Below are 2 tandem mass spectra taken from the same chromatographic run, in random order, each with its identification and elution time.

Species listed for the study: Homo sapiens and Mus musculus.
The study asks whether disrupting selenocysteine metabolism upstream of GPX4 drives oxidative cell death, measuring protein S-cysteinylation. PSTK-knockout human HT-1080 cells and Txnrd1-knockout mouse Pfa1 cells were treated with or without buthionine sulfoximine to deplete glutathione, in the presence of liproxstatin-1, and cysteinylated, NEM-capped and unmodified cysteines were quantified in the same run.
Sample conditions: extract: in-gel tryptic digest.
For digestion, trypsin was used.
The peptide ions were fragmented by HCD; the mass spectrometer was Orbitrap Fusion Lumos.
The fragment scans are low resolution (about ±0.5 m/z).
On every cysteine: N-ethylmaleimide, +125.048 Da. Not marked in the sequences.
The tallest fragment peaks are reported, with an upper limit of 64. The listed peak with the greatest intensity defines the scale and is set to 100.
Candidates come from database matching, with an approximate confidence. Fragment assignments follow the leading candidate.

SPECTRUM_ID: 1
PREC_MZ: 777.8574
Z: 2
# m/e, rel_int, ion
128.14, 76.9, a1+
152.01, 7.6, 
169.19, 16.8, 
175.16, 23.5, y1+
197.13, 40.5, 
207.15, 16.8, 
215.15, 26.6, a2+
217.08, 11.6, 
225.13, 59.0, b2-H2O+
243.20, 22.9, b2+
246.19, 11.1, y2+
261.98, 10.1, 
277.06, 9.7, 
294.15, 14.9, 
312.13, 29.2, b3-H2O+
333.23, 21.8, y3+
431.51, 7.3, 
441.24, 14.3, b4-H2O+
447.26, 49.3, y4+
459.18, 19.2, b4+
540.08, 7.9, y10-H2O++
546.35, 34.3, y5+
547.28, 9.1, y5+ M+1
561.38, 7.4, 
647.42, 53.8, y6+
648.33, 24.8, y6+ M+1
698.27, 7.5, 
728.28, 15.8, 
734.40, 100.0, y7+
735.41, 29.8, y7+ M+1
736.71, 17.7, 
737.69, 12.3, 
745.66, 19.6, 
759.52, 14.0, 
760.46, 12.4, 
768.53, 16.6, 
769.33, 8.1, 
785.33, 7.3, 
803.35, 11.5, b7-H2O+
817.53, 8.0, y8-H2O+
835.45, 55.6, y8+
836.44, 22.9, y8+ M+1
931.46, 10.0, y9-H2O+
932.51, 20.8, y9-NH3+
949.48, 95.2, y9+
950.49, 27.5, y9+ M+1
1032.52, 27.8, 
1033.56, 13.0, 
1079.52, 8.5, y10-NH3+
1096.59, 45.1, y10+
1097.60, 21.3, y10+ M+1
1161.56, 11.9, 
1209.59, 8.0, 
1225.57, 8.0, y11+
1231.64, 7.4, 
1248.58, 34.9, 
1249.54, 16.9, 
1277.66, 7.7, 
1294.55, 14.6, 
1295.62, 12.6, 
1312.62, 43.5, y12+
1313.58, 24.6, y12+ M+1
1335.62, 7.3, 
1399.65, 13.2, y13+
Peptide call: [Acetyl]-LSSEM[Oxidation]NTSTVNSAR (prob. 85%) / none of these (prob. 15%)
RT (min): 24.2

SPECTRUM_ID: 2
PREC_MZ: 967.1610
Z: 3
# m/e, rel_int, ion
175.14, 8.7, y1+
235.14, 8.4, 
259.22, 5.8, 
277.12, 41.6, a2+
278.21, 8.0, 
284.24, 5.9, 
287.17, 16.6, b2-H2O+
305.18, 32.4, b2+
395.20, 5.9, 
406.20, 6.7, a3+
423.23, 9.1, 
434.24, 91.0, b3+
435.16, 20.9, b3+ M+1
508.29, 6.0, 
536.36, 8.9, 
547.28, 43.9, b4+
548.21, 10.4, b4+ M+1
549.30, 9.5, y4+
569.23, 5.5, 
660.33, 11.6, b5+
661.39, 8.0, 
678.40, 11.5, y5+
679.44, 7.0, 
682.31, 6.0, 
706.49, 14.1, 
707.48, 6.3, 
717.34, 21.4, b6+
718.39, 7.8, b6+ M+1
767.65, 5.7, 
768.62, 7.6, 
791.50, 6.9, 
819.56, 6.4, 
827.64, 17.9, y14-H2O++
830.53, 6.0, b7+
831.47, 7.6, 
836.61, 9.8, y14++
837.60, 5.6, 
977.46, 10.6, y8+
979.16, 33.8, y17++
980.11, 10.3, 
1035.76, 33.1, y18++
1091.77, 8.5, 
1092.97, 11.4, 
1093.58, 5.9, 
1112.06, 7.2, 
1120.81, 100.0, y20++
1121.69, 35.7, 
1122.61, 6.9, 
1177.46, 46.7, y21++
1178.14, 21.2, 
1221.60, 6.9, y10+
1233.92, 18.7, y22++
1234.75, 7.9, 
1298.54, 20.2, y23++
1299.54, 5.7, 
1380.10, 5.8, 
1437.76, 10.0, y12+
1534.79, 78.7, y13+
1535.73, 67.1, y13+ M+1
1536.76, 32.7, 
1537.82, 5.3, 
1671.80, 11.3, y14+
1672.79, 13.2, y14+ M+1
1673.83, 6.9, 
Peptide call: [Acetyl]-VYELLGLLGEVHPSEMINNAENLFR (prob. 90%)
RT (min): 133.8